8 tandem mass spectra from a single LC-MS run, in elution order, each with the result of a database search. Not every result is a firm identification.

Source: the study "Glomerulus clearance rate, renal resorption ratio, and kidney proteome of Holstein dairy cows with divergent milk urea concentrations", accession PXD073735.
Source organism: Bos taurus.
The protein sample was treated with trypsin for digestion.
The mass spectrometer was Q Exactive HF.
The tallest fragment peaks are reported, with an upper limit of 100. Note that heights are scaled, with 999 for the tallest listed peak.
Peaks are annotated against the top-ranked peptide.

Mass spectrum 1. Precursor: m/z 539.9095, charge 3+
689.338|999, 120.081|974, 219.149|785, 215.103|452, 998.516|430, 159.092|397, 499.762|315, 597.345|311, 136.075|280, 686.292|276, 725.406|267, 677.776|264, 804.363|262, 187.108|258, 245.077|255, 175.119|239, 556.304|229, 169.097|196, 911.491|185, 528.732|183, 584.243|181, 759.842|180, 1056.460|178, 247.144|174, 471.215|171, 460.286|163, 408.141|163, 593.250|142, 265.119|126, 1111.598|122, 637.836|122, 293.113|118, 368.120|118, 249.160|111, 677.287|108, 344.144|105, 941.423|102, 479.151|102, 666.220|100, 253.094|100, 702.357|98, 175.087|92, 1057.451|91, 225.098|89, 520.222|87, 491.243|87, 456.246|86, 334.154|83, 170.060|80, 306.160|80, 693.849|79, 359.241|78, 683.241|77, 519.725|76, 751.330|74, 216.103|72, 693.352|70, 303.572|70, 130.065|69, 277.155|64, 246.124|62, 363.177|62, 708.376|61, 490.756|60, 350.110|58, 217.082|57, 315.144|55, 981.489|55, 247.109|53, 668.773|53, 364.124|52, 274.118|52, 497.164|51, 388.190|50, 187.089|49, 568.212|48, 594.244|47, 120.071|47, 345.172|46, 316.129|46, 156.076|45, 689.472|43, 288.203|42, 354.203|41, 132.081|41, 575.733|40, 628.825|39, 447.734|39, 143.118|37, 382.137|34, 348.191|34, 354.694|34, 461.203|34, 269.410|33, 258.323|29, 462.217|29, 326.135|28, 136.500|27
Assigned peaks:
175.12 → y1 +R
306.16 → y2 +M
363.18 → y3 +G
491.24 → y4 +Q
246.12 → y4²⁺
689.34 → y6 +PT
345.17 → y6²⁺
804.36 → y7 +D
941.42 → y8 +H
471.22 → y8²⁺
1056.46 → y9 +N(deam)
528.73 → y9²⁺
593.25 → y10²⁺ +E
686.29 → y11²⁺ +W
247.14 → b2 +VF
677.29 → b5 +WEN(deam)
462.22 → y8-H2O²⁺
519.73 → y9-H2O²⁺
520.22 → y9-NH3²⁺
584.24 → y10-H2O²⁺
677.78 → y11-NH3²⁺
219.15 → a2
217.08 → internal EN(deam)-CO
225.10 → internal N(deam)H-CO
245.08 → internal EN(deam)
253.09 → internal N(deam)H
316.13 → internal WE
334.15 → internal FW
364.12 → internal EN(deam)H-H2O
368.12 → internal N(deam)HD
382.14 → internal EN(deam)H
497.16 → internal EN(deam)HD
568.21 → internal WEN(deam)H
120.08 → immonium F
159.09 → immonium W
Candidate peptides:
#1 VFWEN(deam)HDPTQGMR, very high, 99%
Calculated monoisotopic mass: 1616.7042 Da | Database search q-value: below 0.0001 | Observed mass: 1616.707 Da

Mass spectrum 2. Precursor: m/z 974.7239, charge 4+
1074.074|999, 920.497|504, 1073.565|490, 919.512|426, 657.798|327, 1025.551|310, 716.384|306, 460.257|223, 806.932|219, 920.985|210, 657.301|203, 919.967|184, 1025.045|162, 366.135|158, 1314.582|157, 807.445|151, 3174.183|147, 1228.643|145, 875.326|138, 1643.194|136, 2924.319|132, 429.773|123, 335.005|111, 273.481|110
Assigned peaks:
919.51 → y9
460.26 → y9²⁺
806.93 → y15²⁺
919.97 → y17²⁺ +PE
1025.05 → y19²⁺ +PL
1073.57 → y20²⁺ +P
875.33 → b7
1025.55 → y19²⁺+i
1074.07 → y20²⁺+i
Candidate peptides:
#1 GDDYFNYNVQQTSTNPPLPEPGYFTKPPLAAHASR via the M+3 peak, low, 55%
Observed mass: 3894.866 Da (M+3 peak)

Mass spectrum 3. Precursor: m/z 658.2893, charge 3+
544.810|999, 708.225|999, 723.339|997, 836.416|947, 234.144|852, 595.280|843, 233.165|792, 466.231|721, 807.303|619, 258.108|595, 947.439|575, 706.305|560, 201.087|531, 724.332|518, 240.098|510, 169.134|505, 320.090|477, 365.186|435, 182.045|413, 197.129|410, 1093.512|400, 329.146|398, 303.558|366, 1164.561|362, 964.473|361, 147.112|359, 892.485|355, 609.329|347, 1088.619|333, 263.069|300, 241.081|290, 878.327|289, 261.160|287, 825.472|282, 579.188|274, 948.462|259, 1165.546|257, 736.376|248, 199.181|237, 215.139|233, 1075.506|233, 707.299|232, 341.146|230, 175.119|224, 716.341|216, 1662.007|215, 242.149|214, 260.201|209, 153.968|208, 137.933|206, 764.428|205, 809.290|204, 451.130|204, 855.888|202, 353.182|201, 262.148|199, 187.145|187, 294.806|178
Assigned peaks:
147.11 → y1 +K
234.14 → y2 +S
365.19 → y3 +M
466.23 → y4 +T
595.28 → y5 +E
723.34 → y6 +Q
836.42 → y7 +L
964.47 → y8 +Q
1093.51 → y9 +E
1164.56 → y10 +A
263.07 → b2 +DM(ox)
320.09 → b3 +G
451.13 → b4 +M
579.19 → b5 +Q
708.23 → b6 +E
807.30 → b7 +V
878.33 → b8 +A
706.31 → y6-NH3
947.44 → y8-NH3
1075.51 → y9-H2O
201.09 → internal AE
240.10 → internal QE-H2O
242.15 → internal QL
258.11 → internal QE
329.15 → internal AEQ
Candidate peptides:
#1 DM(ox)GMQEVAEQLQETMSK via the M+2 peak, very high, 98%
Calculated monoisotopic mass: 1969.8431 Da | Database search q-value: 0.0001 | Observed mass: 1971.846 Da (M+2 peak)

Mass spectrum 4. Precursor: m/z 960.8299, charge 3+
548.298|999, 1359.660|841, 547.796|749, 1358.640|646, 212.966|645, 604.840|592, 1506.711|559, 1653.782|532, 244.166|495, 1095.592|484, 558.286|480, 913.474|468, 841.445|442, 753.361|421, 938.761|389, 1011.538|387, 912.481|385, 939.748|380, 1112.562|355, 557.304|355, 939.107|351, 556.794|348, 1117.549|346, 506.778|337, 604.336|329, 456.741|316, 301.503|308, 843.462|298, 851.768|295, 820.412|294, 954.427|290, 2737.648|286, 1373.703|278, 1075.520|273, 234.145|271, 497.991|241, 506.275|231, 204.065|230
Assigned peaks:
244.17 → y2 +PK
843.46 → y7
1358.64 → y13
753.36 → y14²⁺ +F
558.29 → b6
841.45 → b9 +SPV
912.48 → b10 +A
456.74 → b10²⁺
1011.54 → b11 +V
506.28 → b11²⁺
556.79 → b12²⁺ +T
547.80 → b12-H2O²⁺
548.30 → b12-NH3²⁺
604.34 → b13-H2O²⁺
604.84 → b13-NH3²⁺
506.78 → b11²⁺+i
Candidate peptides:
#1 KGSGLDSPVAVTIFFGANDSALKDENPK via the M+3 peak, high, 85%
#2 KGSGLDSPVAVTIFFGAN(deam)DSALKDENPK via the M+2 peak, very low, 5%
Calculated monoisotopic mass: 2876.4556 Da | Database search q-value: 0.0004 | Observed mass: 2879.468 Da (M+3 peak)

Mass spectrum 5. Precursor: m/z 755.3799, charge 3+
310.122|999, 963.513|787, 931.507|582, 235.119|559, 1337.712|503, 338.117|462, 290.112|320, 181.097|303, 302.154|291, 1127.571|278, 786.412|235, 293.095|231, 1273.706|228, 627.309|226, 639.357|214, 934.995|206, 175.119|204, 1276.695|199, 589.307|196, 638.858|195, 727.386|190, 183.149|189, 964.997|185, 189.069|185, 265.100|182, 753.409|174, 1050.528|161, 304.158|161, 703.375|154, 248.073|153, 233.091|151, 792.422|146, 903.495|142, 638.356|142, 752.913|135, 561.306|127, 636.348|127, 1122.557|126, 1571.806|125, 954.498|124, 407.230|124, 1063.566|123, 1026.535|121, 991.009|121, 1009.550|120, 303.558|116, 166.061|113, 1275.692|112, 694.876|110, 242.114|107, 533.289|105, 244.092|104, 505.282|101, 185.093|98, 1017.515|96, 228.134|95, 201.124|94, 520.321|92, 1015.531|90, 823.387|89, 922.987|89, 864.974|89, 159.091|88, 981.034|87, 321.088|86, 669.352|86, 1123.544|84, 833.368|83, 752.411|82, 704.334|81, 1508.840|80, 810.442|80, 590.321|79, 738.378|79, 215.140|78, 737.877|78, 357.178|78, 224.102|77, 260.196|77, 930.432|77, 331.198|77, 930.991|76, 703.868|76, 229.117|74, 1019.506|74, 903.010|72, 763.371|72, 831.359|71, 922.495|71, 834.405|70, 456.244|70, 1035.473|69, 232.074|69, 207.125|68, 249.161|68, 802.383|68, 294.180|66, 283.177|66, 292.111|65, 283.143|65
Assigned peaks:
260.20 → y2 +LK
407.23 → y3 +M(ox)
520.32 → y4 +L
792.42 → y7 +SNA
1026.54 → y9 +SF
1127.57 → y10 +T
1337.71 → y12 +PI
669.35 → y12²⁺
737.88 → y13²⁺ +H
1571.81 → y14 +P
786.41 → y14²⁺
935.00 → y17²⁺ +PSL
963.51 → y18²⁺ +G
1050.53 → y19²⁺ +C(pam)
338.12 → b2 +YC(pam)
1063.57 → y10-CH4SO
1273.71 → y12-CH4SO
931.51 → y18-CH4SO²⁺
954.50 → y18-H2O²⁺
310.12 → a2
224.10 → internal GPS-H2O
242.11 → internal GPS
738.38 → y13²⁺+i
Candidate peptides:
#1 YC(pam)GPSLPHPITSFSNALM(ox)LK via the M+1 peak, very high, 99%
Calculated monoisotopic mass: 2262.1177 Da | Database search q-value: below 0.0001 | Observed mass: 2263.118 Da (M+1 peak)

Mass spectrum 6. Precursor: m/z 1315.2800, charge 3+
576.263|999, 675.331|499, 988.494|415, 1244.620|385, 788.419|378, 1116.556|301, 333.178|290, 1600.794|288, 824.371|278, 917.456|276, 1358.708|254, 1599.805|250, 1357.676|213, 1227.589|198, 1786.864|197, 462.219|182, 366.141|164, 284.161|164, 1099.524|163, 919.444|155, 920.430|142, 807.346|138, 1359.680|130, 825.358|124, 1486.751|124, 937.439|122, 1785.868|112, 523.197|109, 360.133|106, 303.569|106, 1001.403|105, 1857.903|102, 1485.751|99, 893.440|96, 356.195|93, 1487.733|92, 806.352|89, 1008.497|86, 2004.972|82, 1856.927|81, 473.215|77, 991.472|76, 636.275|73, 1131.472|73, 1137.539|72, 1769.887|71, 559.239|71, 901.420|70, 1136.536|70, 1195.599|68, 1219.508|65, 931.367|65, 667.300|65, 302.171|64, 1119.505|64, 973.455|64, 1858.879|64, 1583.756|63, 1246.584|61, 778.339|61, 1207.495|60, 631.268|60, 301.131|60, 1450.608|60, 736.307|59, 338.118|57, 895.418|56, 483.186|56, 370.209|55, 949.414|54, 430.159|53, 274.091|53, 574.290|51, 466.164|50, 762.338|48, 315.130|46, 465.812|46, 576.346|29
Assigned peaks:
333.18 → y3 +ADK
462.22 → y4 +E
576.26 → y5 +N
675.33 → y6 +V
788.42 → y7 +L
917.46 → y8 +E
988.49 → y9 +A
1116.56 → y10 +Q
1244.62 → y11 +Q
1357.68 → y12 +L
1485.75 → y13 +Q
1599.81 → y14 +N
1785.87 → y15 +W
893.44 → y15²⁺
1856.93 → y16 +A
302.17 → b3 +STI
824.37 → b7
937.44 → b8 +I
1008.50 → b9 +A
1136.54 → b10 +Q
559.24 → y5-NH3
1099.52 → y10-NH3
1227.59 → y11-NH3
284.16 → b3-H2O
736.31 → b6-NH3
806.35 → b7-H2O
807.35 → b7-NH3
919.44 → b8-H2O
920.43 → b8-NH3
991.47 → b9-NH3
1119.51 → b10-NH3
301.13 → internal WN
315.13 → internal GQE
338.12 → internal YC(pam)
356.20 → internal NQL
360.13 → internal C(pam)NA
370.21 → internal QLQ
430.16 → internal NEAD
473.22 → internal C(pam)NAI
523.20 → internal YC(pam)NA
1137.54 → b10+i
1486.75 → y13+i
1786.86 → y15+i
Candidate peptides:
#1 STIYC(pam)NAIAQGGQEEWDFAWNQLQQAELVNEADK via the M+3 peak, low, 55%
#2 STIYC(pam)NAIAQGGQEEWDFAWN(deam)QLQQAELVNEADK via the M+2 peak, very low, 35%
#3 STIYC(pam)NAIAQGGQEEWDFAWNQ(deam)LQQAELVNEADK via the M+2 peak, very low, 10%
Observed mass: 3942.818 Da (M+3 peak)

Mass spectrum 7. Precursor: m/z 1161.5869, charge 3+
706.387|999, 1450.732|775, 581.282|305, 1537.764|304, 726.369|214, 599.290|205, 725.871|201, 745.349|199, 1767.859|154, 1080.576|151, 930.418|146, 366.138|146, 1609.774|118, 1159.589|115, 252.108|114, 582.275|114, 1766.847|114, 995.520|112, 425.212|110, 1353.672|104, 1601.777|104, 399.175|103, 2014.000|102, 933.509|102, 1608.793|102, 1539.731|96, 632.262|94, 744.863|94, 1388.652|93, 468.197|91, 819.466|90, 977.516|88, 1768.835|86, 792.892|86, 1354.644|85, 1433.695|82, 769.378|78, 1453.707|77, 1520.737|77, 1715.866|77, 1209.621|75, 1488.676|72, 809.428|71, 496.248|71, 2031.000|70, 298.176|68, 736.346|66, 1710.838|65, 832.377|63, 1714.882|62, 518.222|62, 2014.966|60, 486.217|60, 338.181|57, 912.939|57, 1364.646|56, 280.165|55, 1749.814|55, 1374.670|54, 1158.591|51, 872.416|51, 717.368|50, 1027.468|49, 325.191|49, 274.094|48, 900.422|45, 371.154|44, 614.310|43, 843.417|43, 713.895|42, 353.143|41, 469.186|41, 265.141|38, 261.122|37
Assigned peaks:
338.18 → y2 +YR
425.21 → y3 +S
496.25 → y4 +A
706.39 → y6 +PL
819.47 → y7 +I
933.51 → y8 +N
1080.58 → y9 +F
1209.62 → y10 +E
1353.67 → y12 +GS
1450.73 → y13 +P
725.87 → y13²⁺
1537.76 → y14 +S
769.38 → y14²⁺
1608.79 → y15 +A
1766.85 → y17 +GT
252.11 → b2 +NH
399.18 → b3 +F
599.29 → b5 +SI
809.43 → b7 +PL
995.52 → b9 +SV
1158.59 → b10 +Y
744.86 → b14²⁺
1601.78 → b15 +L
1714.88 → b16 +L
2031.00 → b20
1433.70 → y13-NH3
1520.74 → y14-NH3
1749.81 → y17-NH3
468.20 → b4-H2O
469.19 → b4-NH3
581.28 → b5-H2O
582.28 → b5-NH3
977.52 → b9-H2O
736.35 → b14-NH3²⁺
792.89 → b15-NH3²⁺
2014.00 → b20-NH3
280.17 → internal SIP-H2O
298.18 → internal SIP
371.15 → internal PGSE
518.22 → internal PGSEF
632.26 → internal PGSEFN
726.37 → y13²⁺+i
1159.59 → b10+i
1767.86 → y17+i
Candidate peptides:
#1 NHFSIPLSVYGGDTLLGTASPGSEFNIPLASYR via the M+2 peak, very high, 99%
Calculated monoisotopic mass: 3479.7361 Da | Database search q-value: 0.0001 | Observed mass: 3481.739 Da (M+2 peak)

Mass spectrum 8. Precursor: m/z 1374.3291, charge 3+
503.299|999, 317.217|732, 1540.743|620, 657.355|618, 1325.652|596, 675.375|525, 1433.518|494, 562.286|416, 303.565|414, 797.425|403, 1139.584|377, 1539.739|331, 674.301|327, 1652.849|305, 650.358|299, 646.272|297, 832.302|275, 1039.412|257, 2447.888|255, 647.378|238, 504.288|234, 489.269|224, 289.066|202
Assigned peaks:
317.22 → y3 +IGK
503.30 → y4 +W
650.36 → y5 +F
797.43 → y6 +F
1139.58 → y9 +DQV
1325.65 → y10 +W
1539.74 → y12 +DV
1652.85 → y13 +L
562.29 → b5
675.38 → b6 +I
657.36 → b6-H2O
647.38 → a6
489.27 → internal FLLD
1540.74 → y12+i
Candidate peptides:
#1 FLATEIPDFNQDDLEEDDVFLLDVWDQVFFWIGK via the M+2 peak, high, 85%
Calculated monoisotopic mass: 4117.9513 Da | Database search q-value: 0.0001 | Observed mass: 4119.965 Da (M+2 peak)